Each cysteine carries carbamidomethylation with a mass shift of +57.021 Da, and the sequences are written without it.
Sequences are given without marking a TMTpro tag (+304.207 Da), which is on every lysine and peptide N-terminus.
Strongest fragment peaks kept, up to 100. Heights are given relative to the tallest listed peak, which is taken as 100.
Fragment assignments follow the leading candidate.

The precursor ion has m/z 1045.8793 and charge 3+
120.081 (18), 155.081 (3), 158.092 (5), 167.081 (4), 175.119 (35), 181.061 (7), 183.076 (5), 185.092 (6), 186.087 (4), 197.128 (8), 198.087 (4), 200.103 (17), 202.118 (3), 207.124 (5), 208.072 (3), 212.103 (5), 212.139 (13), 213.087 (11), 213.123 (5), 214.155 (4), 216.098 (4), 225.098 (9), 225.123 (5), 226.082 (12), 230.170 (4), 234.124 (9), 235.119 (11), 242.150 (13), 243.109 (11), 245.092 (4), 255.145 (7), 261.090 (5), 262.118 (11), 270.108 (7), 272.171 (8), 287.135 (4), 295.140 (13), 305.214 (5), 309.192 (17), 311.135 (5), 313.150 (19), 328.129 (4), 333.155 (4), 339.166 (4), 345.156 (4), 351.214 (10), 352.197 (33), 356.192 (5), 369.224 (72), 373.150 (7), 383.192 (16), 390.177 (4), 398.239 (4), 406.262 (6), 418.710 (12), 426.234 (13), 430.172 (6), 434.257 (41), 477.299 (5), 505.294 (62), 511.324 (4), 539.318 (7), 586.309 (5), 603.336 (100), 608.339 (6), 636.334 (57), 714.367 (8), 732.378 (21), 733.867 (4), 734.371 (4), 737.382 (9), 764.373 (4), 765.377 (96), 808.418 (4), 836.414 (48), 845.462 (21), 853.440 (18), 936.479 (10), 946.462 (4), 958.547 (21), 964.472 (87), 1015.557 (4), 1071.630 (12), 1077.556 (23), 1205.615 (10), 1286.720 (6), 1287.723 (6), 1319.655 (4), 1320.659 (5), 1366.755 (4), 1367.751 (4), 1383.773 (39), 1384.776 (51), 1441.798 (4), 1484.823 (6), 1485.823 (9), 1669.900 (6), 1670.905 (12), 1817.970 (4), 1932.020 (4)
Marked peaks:
175.119 → y1
272.171 → y2
369.224 → y3
603.336 → y5
732.378 → y6
845.462 → y7
958.547 → y8
1071.630 → y9
1286.720 → y11
1383.773 → y12
1484.823 → y13
1669.900 → y15
434.257 → b1
505.294 → b2
636.334 → b3
765.377 → b4
836.414 → b5
964.472 → b6
1077.556 → b7
1205.615 → b8
1319.655 → b9
158.092 → y1-NH3
255.145 → y2-NH3
351.214 → y3-H2O
352.197 → y3-NH3
586.309 → y5-NH3
714.367 → y6-H2O
1366.755 → y12-NH3
946.462 → b6-H2O
406.262 → a1
477.299 → a2
608.339 → a3
737.382 → a4
808.418 → a5
936.479 → a6
167.081 → internal PS-H2O
185.092 → internal PS
186.087 → internal GQ
198.087 → internal SQ-H2O
200.103 → internal AQ
207.124 → internal PH-CO
214.155 → internal QI-CO
216.098 → internal SQ
234.124 → internal NF-CO
235.119 → internal PH
242.150 → internal QI
243.109 → internal QN
261.090 → internal ME
262.118 → internal NF
287.135 → internal GQT
295.140 → internal PSQ-H2O
313.150 → internal PSQ
333.155 → internal FGQ
356.192 → internal IQN
390.177 → internal QNF
426.234 → internal PSQL
539.318 → internal PSQLL
120.081 → imm. F
305.214 → intact tag
1287.723 → y11 iso1
1320.659 → b9 iso1
1367.751 → y12-NH3 iso1
1384.776 → y12 iso1
1485.823 → y13 iso1
1670.905 → y15 iso1
Peptide candidates:
1. EAMEAQIQNFGQTPSQLLIEPHPPR, secure, 99%
Mods: only the fixed ones
Molecular formula: C132[13C]7H220N36[15N]2O42S
Error: +0.5 ppm
Share of listed intensity explained: 84%
Bonds covered: 21 of 24
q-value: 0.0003
Species: Rattus norvegicus
Measured neutral mass: 3134.616 Da
Order not fixed by the main ion series: G11-Q12, S15-Q16, P21-H22

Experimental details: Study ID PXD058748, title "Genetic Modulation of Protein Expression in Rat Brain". The analysed material came from Rattus norvegicus. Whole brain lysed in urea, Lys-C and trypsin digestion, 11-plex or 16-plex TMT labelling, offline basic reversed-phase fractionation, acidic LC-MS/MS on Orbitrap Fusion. Sample conditions: material: whole brain. Digestion of the proteins employed trypsin. Instrument = Orbitrap Fusion; fragmentation = HCD.